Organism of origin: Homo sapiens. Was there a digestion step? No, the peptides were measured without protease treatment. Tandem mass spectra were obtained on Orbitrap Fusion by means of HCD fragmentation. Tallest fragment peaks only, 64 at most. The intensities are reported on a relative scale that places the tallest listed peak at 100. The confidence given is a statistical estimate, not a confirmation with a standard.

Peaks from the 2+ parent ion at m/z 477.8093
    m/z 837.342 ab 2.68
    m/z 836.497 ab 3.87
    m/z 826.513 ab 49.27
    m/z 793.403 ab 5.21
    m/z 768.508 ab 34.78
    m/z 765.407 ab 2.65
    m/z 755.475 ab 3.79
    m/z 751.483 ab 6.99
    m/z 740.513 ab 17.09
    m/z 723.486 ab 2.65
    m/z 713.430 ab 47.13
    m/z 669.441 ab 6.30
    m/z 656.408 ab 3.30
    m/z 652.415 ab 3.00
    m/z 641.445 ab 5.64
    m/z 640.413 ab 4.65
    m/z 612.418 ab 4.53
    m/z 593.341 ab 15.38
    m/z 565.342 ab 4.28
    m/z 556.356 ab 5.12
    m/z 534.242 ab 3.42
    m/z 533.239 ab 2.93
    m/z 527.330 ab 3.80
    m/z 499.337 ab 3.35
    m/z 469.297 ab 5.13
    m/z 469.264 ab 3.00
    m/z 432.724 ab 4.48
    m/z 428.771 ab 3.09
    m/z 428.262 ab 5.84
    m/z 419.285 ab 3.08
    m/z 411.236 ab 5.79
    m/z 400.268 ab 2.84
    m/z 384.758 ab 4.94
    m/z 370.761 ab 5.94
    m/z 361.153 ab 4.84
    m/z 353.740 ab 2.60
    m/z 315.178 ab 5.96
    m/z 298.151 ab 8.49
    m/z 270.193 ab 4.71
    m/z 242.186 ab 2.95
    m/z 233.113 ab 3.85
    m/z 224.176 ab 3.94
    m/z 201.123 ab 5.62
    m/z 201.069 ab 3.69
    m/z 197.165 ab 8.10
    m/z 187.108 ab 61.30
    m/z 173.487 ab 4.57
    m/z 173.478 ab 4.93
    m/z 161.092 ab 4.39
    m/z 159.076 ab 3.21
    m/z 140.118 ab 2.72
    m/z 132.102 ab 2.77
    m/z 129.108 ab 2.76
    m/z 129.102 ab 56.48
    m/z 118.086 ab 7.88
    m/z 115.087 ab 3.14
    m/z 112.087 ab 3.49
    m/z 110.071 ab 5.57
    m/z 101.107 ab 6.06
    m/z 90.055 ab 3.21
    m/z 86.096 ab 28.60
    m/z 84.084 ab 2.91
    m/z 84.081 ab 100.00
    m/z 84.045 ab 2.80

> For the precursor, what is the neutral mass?
Subtract 1.00728 from the m/z and multiply the result by 2: 953.604 Da.

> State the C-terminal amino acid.
Alanine (A)

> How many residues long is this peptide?
9 residues in total.

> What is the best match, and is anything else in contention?
KLGTRLVPA
Estimated confidence: near certain, 99%
Close rivals: none close

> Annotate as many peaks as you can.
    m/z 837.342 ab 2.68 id none
    m/z 836.497 ab 3.87 id none
    m/z 826.513 ab 49.27 id y8
    m/z 793.403 ab 5.21 id none
    m/z 768.508 ab 34.78 id b7
    m/z 765.407 ab 2.65 id none
    m/z 755.475 ab 3.79 id none
    m/z 751.483 ab 6.99 id b7-NH3
    m/z 740.513 ab 17.09 id a7
    m/z 723.486 ab 2.65 id none
    m/z 713.430 ab 47.13 id y7
    m/z 669.441 ab 6.30 id b6
    m/z 656.408 ab 3.30 id y6
    m/z 652.415 ab 3.00 id b6-NH3
    m/z 641.445 ab 5.64 id a6
    m/z 640.413 ab 4.65 id none
    m/z 612.418 ab 4.53 id none
    m/z 593.341 ab 15.38 id none
    m/z 565.342 ab 4.28 id none
    m/z 556.356 ab 5.12 id b5
    m/z 534.242 ab 3.42 id none
    m/z 533.239 ab 2.93 id none
    m/z 527.330 ab 3.80 id none
    m/z 499.337 ab 3.35 id none
    m/z 469.297 ab 5.13 id prec-NH3²⁺
    m/z 469.264 ab 3.00 id none
    m/z 432.724 ab 4.48 id none
    m/z 428.771 ab 3.09 id none
    m/z 428.262 ab 5.84 id LGTR internal
    m/z 419.285 ab 3.08 id none
    m/z 411.236 ab 5.79 id none
    m/z 400.268 ab 2.84 id none
    m/z 384.758 ab 4.94 id b7²⁺
    m/z 370.761 ab 5.94 id none
    m/z 361.153 ab 4.84 id none
    m/z 353.740 ab 2.60 id none
    m/z 315.178 ab 5.96 id GTR internal
    m/z 298.151 ab 8.49 id none
    m/z 270.193 ab 4.71 id RL internal
    m/z 242.186 ab 2.95 id b2
    m/z 233.113 ab 3.85 id none
    m/z 224.176 ab 3.94 id b2-H2O
    m/z 201.123 ab 5.62 id none
    m/z 201.069 ab 3.69 id none
    m/z 197.165 ab 8.10 id none
    m/z 187.108 ab 61.30 id y2
    m/z 173.487 ab 4.57 id none
    m/z 173.478 ab 4.93 id none
    m/z 161.092 ab 4.39 id none
    m/z 159.076 ab 3.21 id GT internal
    m/z 140.118 ab 2.72 id none
    m/z 132.102 ab 2.77 id none
    m/z 129.108 ab 2.76 id none
    m/z 129.102 ab 56.48 id none
    m/z 118.086 ab 7.88 id none
    m/z 115.087 ab 3.14 id none
    m/z 112.087 ab 3.49 id imm R-NH3
    m/z 110.071 ab 5.57 id none
    m/z 101.107 ab 6.06 id a1
    m/z 90.055 ab 3.21 id y1
    m/z 86.096 ab 28.60 id imm L/I
    m/z 84.084 ab 2.91 id none
    m/z 84.081 ab 100.00 id imm K-NH3
    m/z 84.045 ab 2.80 id none

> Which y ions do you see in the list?
y1, y2, y6, y7 and y8.

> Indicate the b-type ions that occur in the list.
b2, b5, b6 and b7.

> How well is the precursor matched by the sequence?
m/z (calc) = 477.8084; error = +1.9 ppm.